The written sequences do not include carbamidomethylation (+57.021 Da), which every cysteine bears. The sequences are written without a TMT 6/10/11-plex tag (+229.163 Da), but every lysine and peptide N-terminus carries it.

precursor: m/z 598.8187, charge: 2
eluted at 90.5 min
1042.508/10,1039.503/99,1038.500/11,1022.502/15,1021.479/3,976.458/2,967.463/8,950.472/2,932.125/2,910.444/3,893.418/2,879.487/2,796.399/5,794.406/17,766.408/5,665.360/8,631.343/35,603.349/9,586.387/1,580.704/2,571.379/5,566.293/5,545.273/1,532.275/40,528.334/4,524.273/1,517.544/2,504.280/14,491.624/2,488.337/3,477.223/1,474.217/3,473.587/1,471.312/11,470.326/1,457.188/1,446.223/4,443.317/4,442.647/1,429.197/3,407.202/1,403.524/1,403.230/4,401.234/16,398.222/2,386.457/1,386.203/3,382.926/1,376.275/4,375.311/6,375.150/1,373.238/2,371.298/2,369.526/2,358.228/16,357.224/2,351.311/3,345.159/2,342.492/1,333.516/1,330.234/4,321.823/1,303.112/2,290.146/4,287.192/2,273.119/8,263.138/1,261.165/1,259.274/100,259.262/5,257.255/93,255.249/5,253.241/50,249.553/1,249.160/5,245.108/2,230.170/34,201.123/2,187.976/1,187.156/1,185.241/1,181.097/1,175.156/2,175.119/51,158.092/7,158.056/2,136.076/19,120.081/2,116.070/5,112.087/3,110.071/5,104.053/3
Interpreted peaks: M immonium = 104.053, R-NH3 immonium = 112.087, Y immonium = 136.076, y1-NH3 = 158.092, y1 = 175.119, whole tag = 230.170, y2-NH3 = 273.119, b1 = 287.192, y2 = 290.146, NMV internal = 345.159, a2 = 373.238, y3-NH3 = 386.203, b2 = 401.234, y3 = 403.230, a3 = 504.280, b3 = 532.275, y4 = 566.293, a4 = 603.349, b4 = 631.343, y5 = 665.360, a5 = 766.408, b5 = 794.406, y6 = 796.399, y7-NH3 = 893.418, y7 = 910.444
Suggested sequence: GNMVYLDR 99%
Mods: only the fixed ones | Formula: C49[13C]4H86N13[15N]O15S | Explained intensity: 36% | Bond coverage: 7 of 7 | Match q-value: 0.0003

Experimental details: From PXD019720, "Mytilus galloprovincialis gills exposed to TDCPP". Organism(s): Mytilus galloprovincialis. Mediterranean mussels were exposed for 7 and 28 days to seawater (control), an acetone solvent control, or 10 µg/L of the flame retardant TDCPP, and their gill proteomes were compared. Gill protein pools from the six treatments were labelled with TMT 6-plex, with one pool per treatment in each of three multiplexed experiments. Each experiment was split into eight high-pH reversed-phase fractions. The sample: run type: fraction series; material: gills; mixed conditions: control, solvent control (acetone) and TDCPP 10 µg/L at 7 and 28 days; extract: high pH reversed-phase peptide fraction; fraction: fraction 4. Proteins were digested with trypsin. For these measurements the instrument was LTQ Orbitrap Elite.